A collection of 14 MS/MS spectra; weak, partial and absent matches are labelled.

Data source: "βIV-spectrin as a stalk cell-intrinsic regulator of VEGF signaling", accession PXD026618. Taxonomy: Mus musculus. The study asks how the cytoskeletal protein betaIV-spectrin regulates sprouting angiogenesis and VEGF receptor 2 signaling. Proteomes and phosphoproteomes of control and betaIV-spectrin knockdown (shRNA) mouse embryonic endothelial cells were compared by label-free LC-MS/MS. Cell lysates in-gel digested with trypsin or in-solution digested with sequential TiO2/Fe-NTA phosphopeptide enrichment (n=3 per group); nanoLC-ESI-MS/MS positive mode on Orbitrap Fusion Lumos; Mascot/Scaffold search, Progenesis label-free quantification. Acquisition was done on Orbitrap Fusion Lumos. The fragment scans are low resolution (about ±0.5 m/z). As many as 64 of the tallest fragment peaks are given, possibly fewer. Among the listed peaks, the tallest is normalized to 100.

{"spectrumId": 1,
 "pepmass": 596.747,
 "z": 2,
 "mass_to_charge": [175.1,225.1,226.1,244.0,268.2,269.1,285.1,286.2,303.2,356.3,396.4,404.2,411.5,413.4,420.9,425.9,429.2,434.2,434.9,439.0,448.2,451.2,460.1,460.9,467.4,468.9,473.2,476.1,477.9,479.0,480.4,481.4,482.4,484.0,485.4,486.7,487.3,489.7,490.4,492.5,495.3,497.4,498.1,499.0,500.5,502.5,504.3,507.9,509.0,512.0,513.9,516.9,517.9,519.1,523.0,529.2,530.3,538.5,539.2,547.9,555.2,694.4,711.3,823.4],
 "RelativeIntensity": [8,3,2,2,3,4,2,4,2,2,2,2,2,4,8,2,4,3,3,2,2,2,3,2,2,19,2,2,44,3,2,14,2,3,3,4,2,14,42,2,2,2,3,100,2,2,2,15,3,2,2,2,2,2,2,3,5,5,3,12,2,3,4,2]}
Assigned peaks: -
Shortlist: none found

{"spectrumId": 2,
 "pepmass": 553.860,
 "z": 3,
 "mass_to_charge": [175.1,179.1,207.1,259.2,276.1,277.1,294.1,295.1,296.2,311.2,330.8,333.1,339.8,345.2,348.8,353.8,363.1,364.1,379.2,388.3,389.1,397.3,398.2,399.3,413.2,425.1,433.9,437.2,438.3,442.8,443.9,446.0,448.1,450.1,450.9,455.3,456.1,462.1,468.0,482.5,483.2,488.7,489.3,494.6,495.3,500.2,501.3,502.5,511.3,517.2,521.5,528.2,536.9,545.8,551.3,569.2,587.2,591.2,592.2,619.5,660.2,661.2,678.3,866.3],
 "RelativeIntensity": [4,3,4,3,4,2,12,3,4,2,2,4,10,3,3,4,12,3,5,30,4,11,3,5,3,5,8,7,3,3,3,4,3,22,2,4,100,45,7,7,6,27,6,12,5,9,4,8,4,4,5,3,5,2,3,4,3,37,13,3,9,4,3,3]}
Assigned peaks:
175.1 → y1
363.1 → y3
591.2 → y5
456.1 → y10^3
294.1 → b2
462.1 → b10^3
660.2 → y6-H3PO4
500.2 → b4-H3PO4
364.1 → y3 isotope
592.2 → y5 isotope
661.2 → y6-H3PO4 isotope
Shortlist:
1) RHS(ph)HS(ph)HS(ph)PMSTR - 0.95
Mods: phosphorylation on S3, phosphorylation on S5 and phosphorylation on S7; Intensity explained: 45%; Residues the ladder does not order: R1-H2, S3-S7, P8-M9

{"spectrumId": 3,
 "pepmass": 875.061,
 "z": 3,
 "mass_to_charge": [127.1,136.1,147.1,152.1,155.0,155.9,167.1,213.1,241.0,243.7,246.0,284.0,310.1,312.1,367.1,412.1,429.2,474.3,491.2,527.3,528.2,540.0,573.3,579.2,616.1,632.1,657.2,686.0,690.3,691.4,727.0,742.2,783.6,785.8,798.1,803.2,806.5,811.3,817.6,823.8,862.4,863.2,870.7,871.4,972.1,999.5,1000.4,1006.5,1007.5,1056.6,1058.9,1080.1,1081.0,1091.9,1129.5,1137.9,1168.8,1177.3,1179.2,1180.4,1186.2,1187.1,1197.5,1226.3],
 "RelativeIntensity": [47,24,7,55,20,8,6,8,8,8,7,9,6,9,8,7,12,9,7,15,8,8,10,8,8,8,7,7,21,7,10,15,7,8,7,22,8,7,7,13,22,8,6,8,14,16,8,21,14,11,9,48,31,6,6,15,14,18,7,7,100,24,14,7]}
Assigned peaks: -
Shortlist: no reliable match

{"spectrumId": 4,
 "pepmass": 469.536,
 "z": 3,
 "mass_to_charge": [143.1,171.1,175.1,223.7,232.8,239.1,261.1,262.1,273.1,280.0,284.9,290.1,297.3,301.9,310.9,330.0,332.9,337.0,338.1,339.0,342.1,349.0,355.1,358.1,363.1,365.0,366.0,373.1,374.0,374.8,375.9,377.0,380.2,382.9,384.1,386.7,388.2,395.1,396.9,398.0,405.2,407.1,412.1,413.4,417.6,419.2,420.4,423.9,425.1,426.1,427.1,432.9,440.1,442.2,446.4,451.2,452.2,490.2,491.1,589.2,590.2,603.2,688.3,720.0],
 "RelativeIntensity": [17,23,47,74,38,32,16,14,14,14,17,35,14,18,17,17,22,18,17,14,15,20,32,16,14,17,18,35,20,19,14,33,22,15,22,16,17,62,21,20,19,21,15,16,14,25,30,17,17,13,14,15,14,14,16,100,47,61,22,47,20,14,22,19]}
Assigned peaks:
175.1 → y1
290.1 → y2
419.2 → y3
490.2 → y4
589.2 → y5
688.3 → y6
239.1 → b2
273.1 → y2-NH3
395.1 → b4-H3PO4
491.1 → y4 isotope
Shortlist:
1) HTSS(ph)PEVVAEDR - 0.60
2) HTS(ph)SPEVVAEDR - 0.35

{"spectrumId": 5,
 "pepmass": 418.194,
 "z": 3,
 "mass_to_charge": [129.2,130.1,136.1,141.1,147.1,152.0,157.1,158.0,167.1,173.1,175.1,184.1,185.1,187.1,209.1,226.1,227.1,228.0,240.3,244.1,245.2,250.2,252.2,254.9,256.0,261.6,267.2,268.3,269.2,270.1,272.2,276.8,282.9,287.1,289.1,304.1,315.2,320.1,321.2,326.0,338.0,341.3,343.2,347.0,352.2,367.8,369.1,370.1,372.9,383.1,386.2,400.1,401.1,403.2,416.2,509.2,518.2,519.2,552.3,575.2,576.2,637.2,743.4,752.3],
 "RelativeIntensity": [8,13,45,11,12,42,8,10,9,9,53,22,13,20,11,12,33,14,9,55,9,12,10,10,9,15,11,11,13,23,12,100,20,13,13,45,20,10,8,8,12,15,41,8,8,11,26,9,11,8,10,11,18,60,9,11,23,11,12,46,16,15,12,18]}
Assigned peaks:
175.1 → y1
304.1 → y2
403.2 → y3
518.2 → y4
575.2 → y5
244.1 → b2
343.2 → b3
157.1 → y1-H2O
158.0 → y1-NH3
287.1 → y2-NH3
226.1 → b2-H2O
227.1 → b2-NH3
509.2 → b5-H3PO4
752.3 → b8-H3PO4
576.2 → y5 isotope
Shortlist:
1) SRVPS(ph)AGDVER - 0.99
Mods: phosphorylation on S5; Intensity explained: 37%; Residues the ladder does not order: S1-R2, P4-A6

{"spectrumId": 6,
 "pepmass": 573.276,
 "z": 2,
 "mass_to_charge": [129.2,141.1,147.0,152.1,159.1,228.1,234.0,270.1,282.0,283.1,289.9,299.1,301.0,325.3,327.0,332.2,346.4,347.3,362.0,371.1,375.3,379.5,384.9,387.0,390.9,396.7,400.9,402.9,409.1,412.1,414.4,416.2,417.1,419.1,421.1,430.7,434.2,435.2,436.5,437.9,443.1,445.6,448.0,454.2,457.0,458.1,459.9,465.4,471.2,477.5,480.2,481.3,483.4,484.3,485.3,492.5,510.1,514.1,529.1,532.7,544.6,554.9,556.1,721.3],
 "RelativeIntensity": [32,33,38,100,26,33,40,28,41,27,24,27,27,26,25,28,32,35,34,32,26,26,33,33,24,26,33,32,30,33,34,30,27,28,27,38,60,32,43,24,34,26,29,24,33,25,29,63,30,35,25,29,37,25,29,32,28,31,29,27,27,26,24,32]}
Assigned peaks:
147.0 → y1
234.0 → y2
347.3 → y3
434.2 → y4
721.3 → y7
159.1 → b2
416.2 → y4-H2O
141.1 → b2-H2O
228.1 → b3-H3PO4
327.0 → b4-H3PO4
Shortlist:
1) SAS(ph)VSSISLSK - 0.70
2) S(ph)ASVSSISLSK - 0.15
3) SASVS(ph)SISLSK - 0.10

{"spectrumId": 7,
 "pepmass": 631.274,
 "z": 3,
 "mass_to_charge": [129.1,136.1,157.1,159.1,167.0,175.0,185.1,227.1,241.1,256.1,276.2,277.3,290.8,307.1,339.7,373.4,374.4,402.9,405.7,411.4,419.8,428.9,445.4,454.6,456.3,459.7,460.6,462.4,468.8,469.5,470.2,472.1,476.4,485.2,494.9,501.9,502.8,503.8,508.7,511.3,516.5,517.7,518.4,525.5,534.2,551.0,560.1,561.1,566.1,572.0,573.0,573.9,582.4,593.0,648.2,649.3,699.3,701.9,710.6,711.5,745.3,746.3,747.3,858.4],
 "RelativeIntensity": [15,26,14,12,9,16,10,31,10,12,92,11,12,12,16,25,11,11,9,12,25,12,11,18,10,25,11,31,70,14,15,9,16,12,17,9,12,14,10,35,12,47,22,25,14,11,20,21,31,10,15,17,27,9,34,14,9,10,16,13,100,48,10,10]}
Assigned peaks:
175.0 → y1
276.2 → y2
462.4 → y4
561.1 → y5
648.2 → y6
745.3 → y7
858.4 → y8
517.7 → b8^2
511.3 → b4-H3PO4
256.1 → b4-H3PO4^2
129.1 → a1
157.1 → b2^2 or y1-H2O
468.8 → b8-H3PO4^2 or b13-H3PO4^3
649.3 → y6 isotope
746.3 → y7 isotope
Shortlist:
1) RRS(ph)ES(ph)SGNLPSVADTR - 0.80
2) RRS(ph)ESS(ph)GNLPSVADTR - 0.15

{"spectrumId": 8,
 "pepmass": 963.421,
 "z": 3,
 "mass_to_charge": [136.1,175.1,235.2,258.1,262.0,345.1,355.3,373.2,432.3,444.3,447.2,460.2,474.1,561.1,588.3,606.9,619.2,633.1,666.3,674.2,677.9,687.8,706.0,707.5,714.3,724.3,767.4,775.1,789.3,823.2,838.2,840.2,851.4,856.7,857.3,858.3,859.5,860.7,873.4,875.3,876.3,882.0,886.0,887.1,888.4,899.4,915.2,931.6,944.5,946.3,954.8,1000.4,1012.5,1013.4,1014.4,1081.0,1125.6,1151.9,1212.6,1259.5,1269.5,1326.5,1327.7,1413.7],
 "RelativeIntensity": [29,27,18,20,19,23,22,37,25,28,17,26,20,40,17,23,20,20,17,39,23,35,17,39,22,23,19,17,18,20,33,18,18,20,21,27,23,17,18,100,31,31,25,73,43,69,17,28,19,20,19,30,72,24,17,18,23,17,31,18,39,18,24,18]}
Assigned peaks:
175.1 → y1
432.3 → y3
561.1 → y4
674.2 → y5
875.3 → y7
1012.5 → y8
1125.6 → y9
1212.6 → y10
606.9 → y10^2
1269.5 → y11
1326.5 → y12
1413.7 → y13
707.5 → y13^2
887.1 → y17^2
840.2 → b7
857.3 → y7-H2O
858.3 → y16^2 or y7-NH3
136.1 → Y immonium
876.3 → y7 isotope
1013.4 → y8 isotope
Shortlist:
1) SS(ph)PHSTYYIGQSSSGGSIHSNLEQER - 0.45
2) S(ph)SPHSTYYIGQSSSGGSIHSNLEQER - 0.25
3) SSPHS(ph)TYYIGQSSSGGSIHSNLEQER - 0.15
4) SSPHST(ph)YYIGQSSSGGSIHSNLEQER - 0.05

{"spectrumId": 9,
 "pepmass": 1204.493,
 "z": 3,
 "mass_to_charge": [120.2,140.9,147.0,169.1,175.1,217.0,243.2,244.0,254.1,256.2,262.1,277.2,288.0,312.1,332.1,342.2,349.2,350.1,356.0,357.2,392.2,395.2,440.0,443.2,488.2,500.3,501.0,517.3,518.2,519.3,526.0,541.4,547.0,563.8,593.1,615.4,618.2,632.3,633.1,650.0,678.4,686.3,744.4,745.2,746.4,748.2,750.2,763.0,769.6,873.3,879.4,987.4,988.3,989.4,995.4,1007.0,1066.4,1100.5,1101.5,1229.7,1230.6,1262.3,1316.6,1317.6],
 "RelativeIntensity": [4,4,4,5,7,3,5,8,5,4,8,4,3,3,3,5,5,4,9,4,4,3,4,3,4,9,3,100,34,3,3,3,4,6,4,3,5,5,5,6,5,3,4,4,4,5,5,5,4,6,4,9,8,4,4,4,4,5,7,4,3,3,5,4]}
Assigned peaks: -
Shortlist: unknown

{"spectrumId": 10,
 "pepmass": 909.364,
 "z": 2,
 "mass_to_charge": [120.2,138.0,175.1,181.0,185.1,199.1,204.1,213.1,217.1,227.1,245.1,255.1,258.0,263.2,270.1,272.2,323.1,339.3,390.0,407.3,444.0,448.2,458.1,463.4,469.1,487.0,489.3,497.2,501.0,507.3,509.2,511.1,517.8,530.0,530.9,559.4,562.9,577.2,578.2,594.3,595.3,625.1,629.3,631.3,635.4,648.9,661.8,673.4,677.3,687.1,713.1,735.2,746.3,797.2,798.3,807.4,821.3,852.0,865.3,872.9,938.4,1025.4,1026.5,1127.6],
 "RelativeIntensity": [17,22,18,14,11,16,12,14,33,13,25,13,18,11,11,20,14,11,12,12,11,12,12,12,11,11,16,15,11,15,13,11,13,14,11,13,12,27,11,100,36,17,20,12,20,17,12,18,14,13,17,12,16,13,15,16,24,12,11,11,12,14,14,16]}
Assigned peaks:
175.1 → y1
272.2 → y2
497.2 → y4
594.3 → y5
245.1 → b2
507.3 → b4
227.1 → b2-H2O
677.3 → b6-H2O
1025.4 → b10-H2O
217.1 → a2
938.4 → b9-H2O or y9-H3PO4
120.2 → F immonium
595.3 → y5 isotope
Shortlist:
1) EDFDSTSSSST(ph)PPQPR - 0.65
2) EDFDSTSSSS(ph)TPPQPR - 0.10
3) EDFDSTSSS(ph)STPPQPR - 0.05
4) EDFDSTSS(ph)SSTPPQPR - 0.05

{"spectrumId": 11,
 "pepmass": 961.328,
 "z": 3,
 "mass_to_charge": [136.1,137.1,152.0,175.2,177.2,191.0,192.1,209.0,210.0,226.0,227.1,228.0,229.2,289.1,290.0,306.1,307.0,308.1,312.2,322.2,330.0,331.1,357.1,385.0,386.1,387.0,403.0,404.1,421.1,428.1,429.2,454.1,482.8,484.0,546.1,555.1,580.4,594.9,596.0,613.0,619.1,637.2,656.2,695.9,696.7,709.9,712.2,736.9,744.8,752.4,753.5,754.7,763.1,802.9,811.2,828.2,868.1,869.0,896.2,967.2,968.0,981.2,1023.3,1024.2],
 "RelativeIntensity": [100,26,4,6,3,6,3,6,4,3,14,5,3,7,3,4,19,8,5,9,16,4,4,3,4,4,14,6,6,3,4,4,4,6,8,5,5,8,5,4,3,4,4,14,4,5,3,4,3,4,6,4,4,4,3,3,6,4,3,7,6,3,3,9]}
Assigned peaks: -
Shortlist: unidentified

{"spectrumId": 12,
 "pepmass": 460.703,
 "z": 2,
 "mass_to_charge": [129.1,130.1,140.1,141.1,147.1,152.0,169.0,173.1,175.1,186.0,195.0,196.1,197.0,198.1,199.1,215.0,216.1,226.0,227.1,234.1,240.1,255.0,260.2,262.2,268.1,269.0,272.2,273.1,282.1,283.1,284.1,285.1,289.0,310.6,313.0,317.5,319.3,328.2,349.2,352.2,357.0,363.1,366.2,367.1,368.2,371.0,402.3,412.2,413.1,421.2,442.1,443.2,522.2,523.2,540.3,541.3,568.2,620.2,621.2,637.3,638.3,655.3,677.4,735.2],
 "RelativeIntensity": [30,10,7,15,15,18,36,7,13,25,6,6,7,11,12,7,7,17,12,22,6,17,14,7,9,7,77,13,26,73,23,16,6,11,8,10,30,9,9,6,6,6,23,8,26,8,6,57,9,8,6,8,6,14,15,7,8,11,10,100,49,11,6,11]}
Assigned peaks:
175.1 → y1
272.2 → y2
638.3 → y5
735.2 → y6
368.2 → y6^2
186.0 → b2
283.1 → b3
421.2 → y3-H2O
540.3 → y5-H3PO4
620.2 → y5-H2O
637.3 → y6-H3PO4
169.0 → b2-NH3
255.0 → a3 or y2-NH3
541.3 → y5-H3PO4 isotope
Shortlist:
1) GQPQAS(ph)PR - 0.95
Mods: phosphorylation on S6; Intensity explained: 43%; Residues the ladder does not order: G1-Q2, Q4-S6

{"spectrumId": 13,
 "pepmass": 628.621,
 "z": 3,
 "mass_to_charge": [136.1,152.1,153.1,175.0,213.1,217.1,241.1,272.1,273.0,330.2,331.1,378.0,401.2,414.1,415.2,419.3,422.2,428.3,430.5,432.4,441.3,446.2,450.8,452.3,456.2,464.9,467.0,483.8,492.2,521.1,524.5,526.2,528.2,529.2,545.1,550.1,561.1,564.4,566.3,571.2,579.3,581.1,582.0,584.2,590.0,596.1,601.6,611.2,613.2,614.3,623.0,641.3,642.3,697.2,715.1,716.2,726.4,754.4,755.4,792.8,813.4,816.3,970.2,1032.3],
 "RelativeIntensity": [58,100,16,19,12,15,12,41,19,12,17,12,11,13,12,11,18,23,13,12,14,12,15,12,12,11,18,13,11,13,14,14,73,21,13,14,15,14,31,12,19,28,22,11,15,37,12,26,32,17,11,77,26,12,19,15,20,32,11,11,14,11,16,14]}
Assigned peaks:
175.0 → y1
272.1 → y2
526.2 → y4
414.1 → b4
528.2 → b5
641.3 → b6
754.4 → b7
428.3 → b8^2
816.3 → y8-H3PO4
419.3 → b8-H2O^2
726.4 → a7
613.2 → y11-H2O^2 or a6
596.1 → prec-H3PO4^3
529.2 → b5 isotope
642.3 → b6 isotope
755.4 → b7 isotope
Shortlist:
1) RADANLLTDTGTESS(ph)PR - 0.75
2) RADANLLTDTGTES(ph)SPR - 0.15
3) RADANLLTDTGT(ph)ESSPR - 0.10

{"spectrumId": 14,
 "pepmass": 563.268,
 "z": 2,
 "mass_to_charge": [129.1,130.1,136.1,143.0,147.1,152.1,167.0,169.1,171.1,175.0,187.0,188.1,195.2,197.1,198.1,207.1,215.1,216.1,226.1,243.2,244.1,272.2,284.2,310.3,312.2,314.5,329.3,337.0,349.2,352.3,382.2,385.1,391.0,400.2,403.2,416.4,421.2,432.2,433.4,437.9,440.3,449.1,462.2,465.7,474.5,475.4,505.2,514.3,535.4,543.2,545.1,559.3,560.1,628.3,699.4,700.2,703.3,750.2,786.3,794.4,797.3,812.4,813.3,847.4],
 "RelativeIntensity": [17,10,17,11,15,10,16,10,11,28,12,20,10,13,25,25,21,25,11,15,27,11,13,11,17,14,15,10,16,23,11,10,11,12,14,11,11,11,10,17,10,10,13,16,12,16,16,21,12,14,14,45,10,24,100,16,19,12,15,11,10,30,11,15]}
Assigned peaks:
175.0 → y1
349.2 → y3
462.2 → y4
559.3 → y5
797.3 → y7
216.1 → b2
329.3 → b3
400.2 → b4
244.1 → y2-H2O
628.3 → y6-H3PO4
699.4 → y7-H3PO4
812.4 → y8-H3PO4
198.1 → b2-H2O
312.2 → b3-NH3
382.2 → b4-H2O
188.1 → a2
514.3 → prec-H3PO4^2
560.1 → y5 isotope
700.2 → y7-H3PO4 isotope
813.3 → y8-H3PO4 isotope
Shortlist:
1) NTLAS(ph)PLSSR - 0.99
Mods: phosphorylation on S5; Intensity explained: 45%; Residues the ladder does not order: N1-T2